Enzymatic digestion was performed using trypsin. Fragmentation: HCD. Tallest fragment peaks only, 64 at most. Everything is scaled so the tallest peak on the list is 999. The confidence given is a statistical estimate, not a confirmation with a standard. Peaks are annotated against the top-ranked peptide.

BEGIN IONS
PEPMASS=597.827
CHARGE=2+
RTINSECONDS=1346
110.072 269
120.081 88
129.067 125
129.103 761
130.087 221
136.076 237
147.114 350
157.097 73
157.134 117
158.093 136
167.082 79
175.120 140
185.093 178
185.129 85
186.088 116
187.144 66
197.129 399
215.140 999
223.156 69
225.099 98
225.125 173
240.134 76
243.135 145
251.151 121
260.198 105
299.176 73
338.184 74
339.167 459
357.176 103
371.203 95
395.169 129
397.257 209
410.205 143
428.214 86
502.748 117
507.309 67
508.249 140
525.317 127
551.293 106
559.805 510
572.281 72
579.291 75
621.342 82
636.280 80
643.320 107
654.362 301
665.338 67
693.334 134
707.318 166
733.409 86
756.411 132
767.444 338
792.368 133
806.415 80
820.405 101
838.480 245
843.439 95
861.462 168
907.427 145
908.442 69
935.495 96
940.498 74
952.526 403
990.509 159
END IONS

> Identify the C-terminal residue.
Lysine (K)

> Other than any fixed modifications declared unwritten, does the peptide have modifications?
No modification to report.

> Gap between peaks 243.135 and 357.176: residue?
Gap: 114.041 | Match: asparagine (N) | Residue mass: 114.043

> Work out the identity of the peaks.
* 110.072 = imm(H)
* 129.103 = y1-H2O
* 130.087 = y1-NH3
* 147.114 = y1
* 157.134 = internal AL-CO
* 158.093 = internal NA-CO
* 185.129 = internal AL
* 186.088 = internal NA
* 215.140 = a2
* 223.156 = internal HI-CO
* 225.125 = b2-H2O
* 243.135 = b2
* 251.151 = internal HI
* 260.198 = y2
* 339.167 = b3-H2O
* 357.176 = b3
* 395.169 = internal EQH
* 397.257 = y3
* 410.205 = b4-H2O
* 428.214 = b4
* 507.309 = y4-H2O
* 525.317 = y4
* 654.362 = y5
* 767.444 = y6
* 838.480 = y7
* 935.495 = y8-NH3
* 952.526 = y8

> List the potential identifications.
  EINALEQHIK	99%

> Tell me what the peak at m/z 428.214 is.
The peak at m/z 428.214 is the ion b4, which here means the first 4 residues (EINA), charge 1+.

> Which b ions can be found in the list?
b2, b3 and b4.

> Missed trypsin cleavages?
None.

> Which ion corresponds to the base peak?
The annotation at m/z 215.140 is a2, which stands for the first 2 residues (EI), charge 1+, minus CO.